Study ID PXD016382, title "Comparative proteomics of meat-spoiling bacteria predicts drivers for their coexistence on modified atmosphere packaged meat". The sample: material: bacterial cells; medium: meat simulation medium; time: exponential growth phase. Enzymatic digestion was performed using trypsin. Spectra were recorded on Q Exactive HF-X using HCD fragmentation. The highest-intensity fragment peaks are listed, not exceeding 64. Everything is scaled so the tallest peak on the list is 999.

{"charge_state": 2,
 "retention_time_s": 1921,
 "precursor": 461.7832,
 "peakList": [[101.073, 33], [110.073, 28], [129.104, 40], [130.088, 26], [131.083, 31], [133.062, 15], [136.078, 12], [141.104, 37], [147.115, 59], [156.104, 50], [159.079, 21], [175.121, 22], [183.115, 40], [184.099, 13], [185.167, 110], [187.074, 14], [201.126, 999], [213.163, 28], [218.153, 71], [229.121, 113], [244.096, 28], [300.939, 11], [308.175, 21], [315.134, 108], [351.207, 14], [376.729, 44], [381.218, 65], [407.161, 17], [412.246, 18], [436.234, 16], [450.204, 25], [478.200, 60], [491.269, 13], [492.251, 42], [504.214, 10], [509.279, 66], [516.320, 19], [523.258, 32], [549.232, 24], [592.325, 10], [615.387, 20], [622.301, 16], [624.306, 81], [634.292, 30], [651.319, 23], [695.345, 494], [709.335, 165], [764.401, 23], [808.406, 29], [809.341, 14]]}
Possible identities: {"VAHVANLAK": "99%"}
PTMs: none
Theoretical neutral mass: 921.5396 Da
Error: +13.3 ppm
Bonds covered: 7 of 8
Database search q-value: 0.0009
Species: Leuconostoc gelidum
Cleavage: one end was not made by the enzyme
Peak annotations:
147.115 y1
218.153 y2
516.320 y5
615.387 y6
376.729 y7(2+)
412.246 y8(2+)
308.175 b3
592.325 b6
129.104 y1-H2O
130.088 y1-NH3
201.126 y2-NH3
110.073 imm H